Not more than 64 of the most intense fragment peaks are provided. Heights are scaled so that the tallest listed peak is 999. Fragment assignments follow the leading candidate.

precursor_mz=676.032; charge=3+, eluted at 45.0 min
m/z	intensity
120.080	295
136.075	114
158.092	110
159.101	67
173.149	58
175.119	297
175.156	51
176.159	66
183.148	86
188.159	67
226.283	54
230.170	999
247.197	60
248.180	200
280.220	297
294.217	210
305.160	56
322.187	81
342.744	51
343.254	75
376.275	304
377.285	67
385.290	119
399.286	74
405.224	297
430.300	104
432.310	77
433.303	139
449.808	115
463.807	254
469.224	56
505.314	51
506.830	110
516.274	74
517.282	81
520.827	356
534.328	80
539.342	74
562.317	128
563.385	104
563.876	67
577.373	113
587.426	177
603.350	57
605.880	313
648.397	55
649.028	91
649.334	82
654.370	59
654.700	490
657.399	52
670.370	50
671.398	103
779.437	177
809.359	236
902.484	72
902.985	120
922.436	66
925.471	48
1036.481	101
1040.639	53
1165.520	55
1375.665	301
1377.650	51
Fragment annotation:
- 175.119: y1 +R
- 322.187: y2 +F
- 469.224: y3 +M[+15.9949]
- 587.426: b1 +[+229.1629]-K[+229.1629]
- 294.217: b1^2
- 342.744: b2^2 +P
- 399.286: b3^2 +L
- 463.807: b4^2 +E
- 1040.639: b5 +N
- 520.827: b5^2
- 577.373: b6^2 +L
- 605.880: b7^2 +G
- 671.398: b8^2 +M
- 779.437: b10^2 +TD
- 158.092: y1-NH3
- 305.160: y2-NH3
- 405.224: y3-CH4SO
- 809.359: y7-CH4SO
- 1036.481: y9-CH4SO
- 1375.665: y12-CH4SO
- 654.700: precursor-CH4SO^3
- 120.080: imm F
- 230.170: tag ion
Interpretation: [+229.1629]-K[+229.1629]PLENLGMTDM[+15.9949]FR
P(correct): 99%
PTMs: a TMT 6/10/11-plex tag on the N-terminus, a TMT 6/10/11-plex tag on K1 and oxidation on M11
Molecular formula: C83[13C]8H150N20[15N]2O25S2
Calculated mass: 2025.0793 Da
Matched intensity: 58%
Backbone bonds with an ion: 11 of 12
From protein: Plasminogen activator inhibitor 1 (SERPINE1, P05121)
Residues: 311-323
Residues the ladder does not order: T9-D10

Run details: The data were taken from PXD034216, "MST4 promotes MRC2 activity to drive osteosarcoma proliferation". The material is from Homo sapiens. Conditions of this sample: strain: SaOS-2; material: osteosarcoma cells; tmt mix: MST4 overexpression and empty vector control, three replicates each. Enzyme used for proteolysis: trypsin. Instrument: Orbitrap Fusion, HCD.